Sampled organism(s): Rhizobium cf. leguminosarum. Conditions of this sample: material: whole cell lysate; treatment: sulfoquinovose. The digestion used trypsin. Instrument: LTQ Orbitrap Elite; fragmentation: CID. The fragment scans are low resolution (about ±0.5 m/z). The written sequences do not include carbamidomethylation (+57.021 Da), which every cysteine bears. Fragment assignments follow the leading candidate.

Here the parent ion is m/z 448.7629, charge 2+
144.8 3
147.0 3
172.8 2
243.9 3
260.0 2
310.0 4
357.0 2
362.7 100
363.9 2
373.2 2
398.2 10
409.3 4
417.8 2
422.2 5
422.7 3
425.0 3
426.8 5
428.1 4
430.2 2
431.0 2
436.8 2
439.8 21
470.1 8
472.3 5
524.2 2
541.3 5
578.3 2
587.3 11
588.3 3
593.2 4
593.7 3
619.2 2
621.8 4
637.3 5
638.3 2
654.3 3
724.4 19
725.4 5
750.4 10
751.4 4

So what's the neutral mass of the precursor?
In daltons, 895.511, from (m/z − 1.00728) × 2.

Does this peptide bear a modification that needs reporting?
No reportable modification.

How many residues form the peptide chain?
Its length is 8 residues.

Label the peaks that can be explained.
y1 +K 147.0; y2 +L 260.0; y3 +L 373.2; y4 +V 472.3; y5 +D 587.3; y6 +H 724.4; y6^2 362.7; y7^2 +A 398.2; b3 +TAH 310.0; b4 +D 425.0; b5 +V 524.2; b6 +L 637.3; b7 +L 750.4; b6-H2O 619.2; precursor-H2O^2 439.8; y5 iso1 588.3; b6 iso1 638.3; y6 iso1 725.4; b7 iso1 751.4

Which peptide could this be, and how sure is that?
TAHDVLLK
Posterior probability: 99%

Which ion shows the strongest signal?
The peak at m/z 362.7 comes from y6^2, that is, the last 6 residues (HDVLLK), charge 2+.

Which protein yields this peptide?
HTH-type transcriptional regulator TtuA (GR257_10680, A0A4Q9AQA7, Rhizobium leguminosarum), residues 69 to 76; the same sequence is also encoded elsewhere (other genes: 8).